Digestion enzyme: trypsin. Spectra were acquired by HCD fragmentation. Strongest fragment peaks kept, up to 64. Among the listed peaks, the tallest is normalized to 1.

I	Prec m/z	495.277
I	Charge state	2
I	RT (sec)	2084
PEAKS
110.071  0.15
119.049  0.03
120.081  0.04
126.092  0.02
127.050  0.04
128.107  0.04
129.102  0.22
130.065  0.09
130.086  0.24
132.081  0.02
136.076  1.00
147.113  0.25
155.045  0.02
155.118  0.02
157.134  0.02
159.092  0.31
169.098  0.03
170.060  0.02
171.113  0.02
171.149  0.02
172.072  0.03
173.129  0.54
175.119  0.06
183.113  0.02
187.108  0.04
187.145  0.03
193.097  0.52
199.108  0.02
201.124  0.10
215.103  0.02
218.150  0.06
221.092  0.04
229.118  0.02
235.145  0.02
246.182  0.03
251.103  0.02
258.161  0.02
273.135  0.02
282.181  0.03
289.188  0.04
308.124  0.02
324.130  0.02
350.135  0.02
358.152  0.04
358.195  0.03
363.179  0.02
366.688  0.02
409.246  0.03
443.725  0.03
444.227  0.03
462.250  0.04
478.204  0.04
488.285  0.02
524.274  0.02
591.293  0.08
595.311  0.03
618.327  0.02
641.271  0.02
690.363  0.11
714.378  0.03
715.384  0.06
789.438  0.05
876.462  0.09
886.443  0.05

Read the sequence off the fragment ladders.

Given a precursor m/z of 495.277 and a charge of 2+, the neutral mass equals 988.539 Da.

y ions: C-terminus first, starting mass water plus a proton (19.018):
y1 175.119: +156.101 = R
y3 363.179: +188.060 = possibly G + M, or S + T
y4 462.250: +99.071 = V
y5 591.293: +129.043 = E
y6 690.363: +99.070 = V
y7 789.438: +99.075 = V
y8 876.462: +87.024 = S
MH+ - last y ion: 113.08 = L/I

The steps fix LSVVEV<gap 188.060>R, where a mass stands for residues that they leave open. Each L may be isoleucine.

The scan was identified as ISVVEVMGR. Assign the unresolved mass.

MG weighs 188.062, for the gap of 188.060.
Peptide mass: 988.538 Da (calculated).

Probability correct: 99%
Ions assigned: 173.129 -> a2, 690.363 -> y6, 201.124 -> b2, 876.462 -> y8, 591.293 -> y5, 175.119 -> y1, 789.438 -> y7, 462.250 -> y4, 282.181 -> b3-H2O, 183.113 -> b2-H2O, 363.179 -> y3